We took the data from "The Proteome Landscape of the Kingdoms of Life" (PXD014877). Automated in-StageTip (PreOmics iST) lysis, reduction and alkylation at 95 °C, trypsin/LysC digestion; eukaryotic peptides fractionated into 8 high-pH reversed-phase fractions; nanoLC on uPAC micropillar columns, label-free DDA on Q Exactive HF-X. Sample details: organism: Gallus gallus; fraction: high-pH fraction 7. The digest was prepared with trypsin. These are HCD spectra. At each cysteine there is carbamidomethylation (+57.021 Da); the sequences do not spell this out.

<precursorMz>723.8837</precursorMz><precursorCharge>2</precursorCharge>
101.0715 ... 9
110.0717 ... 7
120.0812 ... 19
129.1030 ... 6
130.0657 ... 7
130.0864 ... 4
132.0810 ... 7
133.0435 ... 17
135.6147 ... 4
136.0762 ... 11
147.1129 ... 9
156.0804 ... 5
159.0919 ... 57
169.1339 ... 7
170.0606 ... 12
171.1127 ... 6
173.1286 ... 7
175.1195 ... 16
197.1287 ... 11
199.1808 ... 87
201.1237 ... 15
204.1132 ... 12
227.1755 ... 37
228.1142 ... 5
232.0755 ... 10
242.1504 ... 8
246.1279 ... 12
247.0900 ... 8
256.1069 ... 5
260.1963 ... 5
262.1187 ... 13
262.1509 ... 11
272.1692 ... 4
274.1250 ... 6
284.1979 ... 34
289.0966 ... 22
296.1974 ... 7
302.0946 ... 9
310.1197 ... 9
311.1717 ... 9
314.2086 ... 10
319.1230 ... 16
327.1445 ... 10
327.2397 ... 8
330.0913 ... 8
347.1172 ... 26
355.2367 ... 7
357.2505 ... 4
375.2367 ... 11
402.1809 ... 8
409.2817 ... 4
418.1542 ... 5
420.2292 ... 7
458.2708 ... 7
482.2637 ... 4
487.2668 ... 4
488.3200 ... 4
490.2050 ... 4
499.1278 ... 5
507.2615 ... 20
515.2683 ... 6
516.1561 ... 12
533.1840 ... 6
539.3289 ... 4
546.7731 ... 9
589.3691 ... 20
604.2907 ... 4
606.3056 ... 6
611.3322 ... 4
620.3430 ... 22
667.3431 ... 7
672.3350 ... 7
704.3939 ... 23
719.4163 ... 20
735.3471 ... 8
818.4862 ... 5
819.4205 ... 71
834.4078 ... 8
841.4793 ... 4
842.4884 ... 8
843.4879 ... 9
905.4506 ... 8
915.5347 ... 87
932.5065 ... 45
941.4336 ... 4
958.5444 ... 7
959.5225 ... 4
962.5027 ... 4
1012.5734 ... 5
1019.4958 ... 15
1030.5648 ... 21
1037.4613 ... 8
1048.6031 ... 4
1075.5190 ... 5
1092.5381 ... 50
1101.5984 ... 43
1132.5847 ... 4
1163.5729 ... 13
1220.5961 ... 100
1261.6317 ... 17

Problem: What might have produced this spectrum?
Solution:
* LLGACIDDTILSR (confidence 99%)

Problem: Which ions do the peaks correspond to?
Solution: 133.0435 is immonium C(cam) | 175.1195 is y1 | 199.1808 is a2 | 227.1755 is b2 | 242.1504 is internal-LGA | 262.1509 is y2 | 284.1979 is b3 | 289.0966 is internal-GAC | 296.1974 is internal-ILS-18 | 314.2086 is internal-ILS | 327.2397 is a4 | 355.2367 is b4 | 375.2367 is y3 | 402.1809 is internal-LGAC | 487.2668 is a5 | 488.3200 is y4 | 515.2683 is b5 | 546.7731 is y9^2 | 589.3691 is y5 | 667.3431 is y12^2 | 704.3939 is y6 | 819.4205 is y7 | 932.5065 is y8 | 941.4336 is b9-18 | 1075.5190 is y9-17 | 1092.5381 is y9 | 1163.5729 is y10 | 1220.5961 is y11

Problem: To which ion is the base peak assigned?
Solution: The peak at m/z 1220.5961 belongs to y11, i.e. the last 11 residues (GACIDDTILSR), charge 1+.

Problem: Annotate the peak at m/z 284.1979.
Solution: The peak at m/z 284.1979 is b3: the first 3 residues (LLG), charge 1+.

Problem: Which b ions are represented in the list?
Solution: b2, b3, b4 and b5.

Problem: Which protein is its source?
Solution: Large ribosomal subunit protein uL10m (MRPL10, A0A8V0ZP71, Gallus gallus), residues 173 to 185.